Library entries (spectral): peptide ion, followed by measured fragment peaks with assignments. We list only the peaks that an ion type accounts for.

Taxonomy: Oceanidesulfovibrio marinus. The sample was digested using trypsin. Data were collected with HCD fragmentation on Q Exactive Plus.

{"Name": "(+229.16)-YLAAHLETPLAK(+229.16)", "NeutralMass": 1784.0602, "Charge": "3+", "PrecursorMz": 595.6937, "mz_array": [110.072, 136.076, 230.170, 329.227, 376.275, 393.228, 447.311, 449.770, 514.293, 555.811, 560.396, 564.816, 577.357, 648.389, 657.449, 758.498, 887.539], "intensity_array": [100, 64, 50, 9, 34, 60, 22, 16, 29, 13, 9, 9, 8, 43, 53, 12, 8], "ann": ["H immonium", "Y immonium", "tag ion", "y4^2", "y1", "b1", "y2", "b6^2", "b7^2", "b8-18^2", "y3", "b8^2", "b3", "b4", "y4", "y5", "y6"]}
Estimated probability: 99%

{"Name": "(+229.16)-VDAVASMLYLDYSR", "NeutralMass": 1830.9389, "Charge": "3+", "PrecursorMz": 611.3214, "mz_array": [104.053, 136.076, 175.119, 230.170, 425.214, 444.266, 515.302, 540.241, 614.370, 653.325, 685.407, 754.429, 772.439, 816.388, 885.471, 903.481, 929.473], "intensity_array": [86, 87, 28, 21, 71, 17, 46, 63, 60, 79, 45, 82, 84, 100, 24, 33, 40], "ann": ["M immonium", "Y immonium", "y1", "tag ion", "y3", "b2", "b3", "y4", "b4", "y5", "b5", "b6-18", "b6", "y6", "b7-18", "b7", "y7"]}
Estimated probability: 99%